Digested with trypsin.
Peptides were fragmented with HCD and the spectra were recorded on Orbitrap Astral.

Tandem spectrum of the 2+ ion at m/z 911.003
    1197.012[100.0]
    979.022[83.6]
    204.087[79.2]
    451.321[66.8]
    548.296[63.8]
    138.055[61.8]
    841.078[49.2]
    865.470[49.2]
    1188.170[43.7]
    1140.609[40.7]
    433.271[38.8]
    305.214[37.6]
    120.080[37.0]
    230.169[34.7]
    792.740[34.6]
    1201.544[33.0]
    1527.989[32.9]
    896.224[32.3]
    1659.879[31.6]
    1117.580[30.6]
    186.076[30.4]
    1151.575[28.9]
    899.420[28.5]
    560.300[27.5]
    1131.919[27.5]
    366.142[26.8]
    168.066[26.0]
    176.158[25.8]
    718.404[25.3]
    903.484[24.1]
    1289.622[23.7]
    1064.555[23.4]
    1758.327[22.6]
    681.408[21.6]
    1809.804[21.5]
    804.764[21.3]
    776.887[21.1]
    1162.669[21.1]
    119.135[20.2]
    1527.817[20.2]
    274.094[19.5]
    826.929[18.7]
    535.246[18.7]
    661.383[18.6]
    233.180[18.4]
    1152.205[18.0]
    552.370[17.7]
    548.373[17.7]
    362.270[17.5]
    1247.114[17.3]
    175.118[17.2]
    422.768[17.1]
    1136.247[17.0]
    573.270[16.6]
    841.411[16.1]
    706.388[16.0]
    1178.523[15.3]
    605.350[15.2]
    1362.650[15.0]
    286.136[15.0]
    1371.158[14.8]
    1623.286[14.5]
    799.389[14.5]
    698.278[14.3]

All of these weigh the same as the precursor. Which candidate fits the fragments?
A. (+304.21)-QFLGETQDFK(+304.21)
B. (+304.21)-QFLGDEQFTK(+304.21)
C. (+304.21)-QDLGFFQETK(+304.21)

(+304.21)-QDLGFFQETK(+304.21), choice C.

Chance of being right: 0.99
Assigned peaks: y(1) = 451.321, y(2) = 552.370, y(3) = 681.408, b(1) = 433.271, b(2) = 548.296, b(3) = 661.383, b(4) = 718.404, b(5) = 865.470, b(7) = 1140.609, internal-DLG = 286.136, imm(F) = 120.080, cleaved tag = 305.214